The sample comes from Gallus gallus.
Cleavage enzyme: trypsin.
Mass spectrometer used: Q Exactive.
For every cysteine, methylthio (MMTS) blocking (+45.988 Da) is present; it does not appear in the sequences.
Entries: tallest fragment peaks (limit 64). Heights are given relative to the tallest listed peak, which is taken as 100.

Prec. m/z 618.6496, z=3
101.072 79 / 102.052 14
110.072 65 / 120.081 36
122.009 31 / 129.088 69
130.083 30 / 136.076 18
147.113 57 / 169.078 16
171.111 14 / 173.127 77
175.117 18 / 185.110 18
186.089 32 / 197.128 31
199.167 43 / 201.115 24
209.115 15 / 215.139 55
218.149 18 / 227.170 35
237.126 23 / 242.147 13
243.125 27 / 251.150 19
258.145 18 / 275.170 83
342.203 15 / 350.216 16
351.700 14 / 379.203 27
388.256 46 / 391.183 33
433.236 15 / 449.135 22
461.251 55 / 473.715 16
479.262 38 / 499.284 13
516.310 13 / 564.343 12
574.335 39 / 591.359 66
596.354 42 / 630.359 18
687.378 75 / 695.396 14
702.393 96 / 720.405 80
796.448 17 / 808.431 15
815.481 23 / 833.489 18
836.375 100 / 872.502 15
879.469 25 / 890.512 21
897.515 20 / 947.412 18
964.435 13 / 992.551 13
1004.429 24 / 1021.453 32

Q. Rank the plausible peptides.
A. EIVHLQIGQCGNQIGAK
Posterior probability: 0.99

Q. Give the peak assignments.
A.
imm Q 101.072
imm H 110.072
y1 147.113
GQ internal 186.089
a2 215.139
y2 218.149
HL internal 251.150
y3-NH3 258.145
y3 275.170
b3 342.203
IVH internal 350.216
b6-H2O++ 351.700
y4 388.256
b4-H2O 461.251
b4 479.262
y5-NH3 499.284
y5 516.310
b5-H2O 574.335
y6 630.359
y7 687.378
b6-H2O 702.393
b6 720.405
b7-H2O 815.481
b7 833.489
y8 836.375
b8-H2O 872.502
b8 890.512
y9-NH3 947.412
y9 964.435
y10-NH3 1004.429
y10 1021.453

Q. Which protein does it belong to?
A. Tubulin beta-6 chain (P09207), residues 3 to 19 (other genes whose proteins hold it: 1).